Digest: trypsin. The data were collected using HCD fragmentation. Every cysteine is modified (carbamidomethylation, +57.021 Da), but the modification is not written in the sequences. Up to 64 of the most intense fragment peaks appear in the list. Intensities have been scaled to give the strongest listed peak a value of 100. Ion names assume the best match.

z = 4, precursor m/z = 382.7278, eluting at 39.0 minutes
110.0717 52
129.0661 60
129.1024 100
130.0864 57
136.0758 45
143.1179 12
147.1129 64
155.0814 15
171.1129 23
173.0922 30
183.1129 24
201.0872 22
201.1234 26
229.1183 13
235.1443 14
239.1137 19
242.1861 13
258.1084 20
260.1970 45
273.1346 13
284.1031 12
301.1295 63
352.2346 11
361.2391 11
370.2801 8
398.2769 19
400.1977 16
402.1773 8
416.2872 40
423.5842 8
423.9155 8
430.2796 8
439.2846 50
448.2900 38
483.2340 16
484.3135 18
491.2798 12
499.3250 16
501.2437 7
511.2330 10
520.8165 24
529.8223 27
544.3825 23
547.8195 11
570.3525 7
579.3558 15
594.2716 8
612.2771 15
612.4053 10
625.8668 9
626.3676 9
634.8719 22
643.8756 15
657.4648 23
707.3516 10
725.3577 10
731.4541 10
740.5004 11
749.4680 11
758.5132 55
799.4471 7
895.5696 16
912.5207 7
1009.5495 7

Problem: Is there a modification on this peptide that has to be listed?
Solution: Negative.

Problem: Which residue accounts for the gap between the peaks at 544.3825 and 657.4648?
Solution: Spacing 113.0823 -> leucine or isoleucine (L/I), residue mass 113.0841.

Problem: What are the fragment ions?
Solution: {"129.1024": "y1-H2O+", "147.1129": "y1+", "301.1295": "YH internal", "129.0661": "GA internal", "130.0864": "y1-NH3+", "758.5132": "y7+", "110.0717": "immonium H", "439.2846": "y8-H2O++", "136.0758": "immonium Y", "260.1970": "y2+", "416.2872": "y4+", "448.2900": "y8++", "173.0922": "AE-CO internal", "529.8223": "y9++", "201.1234": "EV-CO internal", "520.8165": "y9-H2O++", "544.3825": "y5+", "657.4648": "y6+", "171.1129": "b2+", "201.0872": "AE internal", "634.8719": "y11-H2O++", "258.1084": "GAE internal", "239.1137": "HT internal", "398.2769": "y4-H2O+", "400.1977": "VYH internal", "895.5696": "y8+", "643.8756": "y11++", "579.3558": "y10++", "273.1346": "YH-CO internal", "242.1861": "y2-H2O+", "229.1183": "EV internal", "143.1179": "a2+", "740.5004": "y7-H2O+", "402.1773": "YHT internal", "570.3525": "y10-H2O++", "501.2437": "VYHT internal"}

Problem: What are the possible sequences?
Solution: LGAEVYHTLKGVIK
Confidence: 0.99

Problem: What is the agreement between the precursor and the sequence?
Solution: Theory gives m/z 382.7278; the error is then 0.0 ppm.